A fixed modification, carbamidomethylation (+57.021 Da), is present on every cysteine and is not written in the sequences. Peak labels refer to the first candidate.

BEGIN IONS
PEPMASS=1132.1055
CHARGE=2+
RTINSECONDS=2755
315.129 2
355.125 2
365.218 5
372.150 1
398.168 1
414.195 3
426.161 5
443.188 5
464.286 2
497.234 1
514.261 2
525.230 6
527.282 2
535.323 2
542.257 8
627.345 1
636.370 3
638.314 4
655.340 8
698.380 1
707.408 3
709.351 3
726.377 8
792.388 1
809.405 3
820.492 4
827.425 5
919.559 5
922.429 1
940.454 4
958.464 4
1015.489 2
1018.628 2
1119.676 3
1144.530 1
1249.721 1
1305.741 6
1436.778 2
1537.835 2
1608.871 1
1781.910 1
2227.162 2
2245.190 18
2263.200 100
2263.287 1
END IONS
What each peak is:
ion	m/z
y3 +FAK	365.218
y4 +V	464.286
y5 +A	535.323
y6 +T	636.370
y7 +A	707.408
y8 +L	820.492
y9 +V	919.559
y10 +V	1018.628
y11 +T	1119.676
y13 +GE	1305.741
y14 +M	1436.778
y15 +T	1537.835
y16 +A	1608.871
b3 +QAD	315.129
b4 +G	372.150
b5 +A	443.188
b6 +V	542.257
b7 +L	655.340
b8 +A	726.377
b9 +T	827.425
b10 +M	958.464
b11 +G	1015.489
b12 +E	1144.530
b4-NH3	355.125
b5-NH3	426.161
b6-NH3	525.230
b7-NH3	638.314
b8-NH3	709.351
b10-H2O	940.454
b19-H2O	1781.910
a6	514.261
a7	627.345
a8	698.380
precursor	2263.200
Top hit: QADGAVLATMGETVVLATAVFAK - 0.99
Modified residues: none
Formula: C100H167N25O32S
Error: +1.5 ppm
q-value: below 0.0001

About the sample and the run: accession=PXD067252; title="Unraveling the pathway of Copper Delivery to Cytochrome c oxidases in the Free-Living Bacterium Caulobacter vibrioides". The analysed material came from Caulobacter vibrioides NA1000. Sample conditions: strain: NA1000; material: whole cells. The proteins underwent trypsin digestion. MS/MS acquired on timsTOF Pro.